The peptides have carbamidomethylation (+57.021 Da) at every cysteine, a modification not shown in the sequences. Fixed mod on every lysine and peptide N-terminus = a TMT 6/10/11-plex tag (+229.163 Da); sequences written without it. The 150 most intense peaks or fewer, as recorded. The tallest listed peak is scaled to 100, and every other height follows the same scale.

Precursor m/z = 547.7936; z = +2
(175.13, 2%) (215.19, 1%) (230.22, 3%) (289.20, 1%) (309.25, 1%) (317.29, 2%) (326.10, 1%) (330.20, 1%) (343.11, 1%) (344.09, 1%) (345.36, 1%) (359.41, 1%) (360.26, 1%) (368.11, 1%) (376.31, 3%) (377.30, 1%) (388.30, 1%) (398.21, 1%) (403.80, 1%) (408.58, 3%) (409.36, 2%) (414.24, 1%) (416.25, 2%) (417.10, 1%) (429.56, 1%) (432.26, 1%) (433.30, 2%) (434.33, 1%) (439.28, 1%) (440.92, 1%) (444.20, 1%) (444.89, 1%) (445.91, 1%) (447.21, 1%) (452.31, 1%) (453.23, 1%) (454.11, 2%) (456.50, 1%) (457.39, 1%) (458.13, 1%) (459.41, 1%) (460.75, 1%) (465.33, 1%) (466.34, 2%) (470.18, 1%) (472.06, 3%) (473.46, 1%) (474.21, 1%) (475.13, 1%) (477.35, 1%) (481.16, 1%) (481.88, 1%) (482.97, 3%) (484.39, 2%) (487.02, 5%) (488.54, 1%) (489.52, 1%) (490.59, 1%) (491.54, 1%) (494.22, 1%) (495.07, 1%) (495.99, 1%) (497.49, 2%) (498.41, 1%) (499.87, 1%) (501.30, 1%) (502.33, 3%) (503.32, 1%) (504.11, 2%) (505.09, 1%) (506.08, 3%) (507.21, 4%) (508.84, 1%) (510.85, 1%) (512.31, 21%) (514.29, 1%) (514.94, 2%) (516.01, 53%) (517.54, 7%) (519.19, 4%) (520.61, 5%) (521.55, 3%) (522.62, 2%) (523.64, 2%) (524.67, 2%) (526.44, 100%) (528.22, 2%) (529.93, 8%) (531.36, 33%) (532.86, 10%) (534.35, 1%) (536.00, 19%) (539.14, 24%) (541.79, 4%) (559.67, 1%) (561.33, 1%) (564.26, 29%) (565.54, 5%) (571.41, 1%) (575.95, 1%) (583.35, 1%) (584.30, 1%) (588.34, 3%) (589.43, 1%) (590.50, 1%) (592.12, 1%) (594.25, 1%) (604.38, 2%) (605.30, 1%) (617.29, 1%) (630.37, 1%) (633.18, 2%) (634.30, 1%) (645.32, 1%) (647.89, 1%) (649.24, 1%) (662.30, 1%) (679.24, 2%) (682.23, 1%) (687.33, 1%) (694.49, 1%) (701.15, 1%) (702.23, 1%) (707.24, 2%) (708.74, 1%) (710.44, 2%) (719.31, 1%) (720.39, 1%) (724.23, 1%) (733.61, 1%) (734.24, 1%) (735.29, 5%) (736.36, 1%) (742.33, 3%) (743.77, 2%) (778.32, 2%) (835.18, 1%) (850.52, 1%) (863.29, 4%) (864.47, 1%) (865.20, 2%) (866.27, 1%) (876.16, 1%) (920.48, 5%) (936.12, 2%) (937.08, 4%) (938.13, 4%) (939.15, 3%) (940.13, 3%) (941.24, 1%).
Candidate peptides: {"SVDGFQGR": "very high, 99%"}
Elemental formula: C44[13C]4H76N13[15N]O15 | Calculated mass: 1093.5719 Da | Error: +0.7 ppm | Backbone bonds with an ion: 6 of 7 | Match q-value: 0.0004 | Observed mass: 1093.573 Da
Matched peaks: 531.36 = b3+ | 564.26 = y5+ | 735.29 = b5+ | 920.48 = b7+ | 863.29 = b6+ | 507.21 = y4+ | 588.34 = b4+ | 679.24 = y6+ | 416.25 = b2+ | 736.36 = b5+ M+1 | 864.47 = b6+ M+1 | 417.10 = b2+ M+1 | 589.43 = b4+ M+1

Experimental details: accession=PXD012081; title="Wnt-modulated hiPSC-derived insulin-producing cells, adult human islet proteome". Species sampled: Homo sapiens. Sample details: run type: fraction series; material: hiPSC-derived pancreatic endocrine cells and adult pancreatic islets (mixed in TMT pool); extract: basic pH reversed-phase peptide fraction. enzyme=trypsin. Acquisition: CID on Orbitrap Fusion. Expect fragment mass errors of up to 0.5 m/z.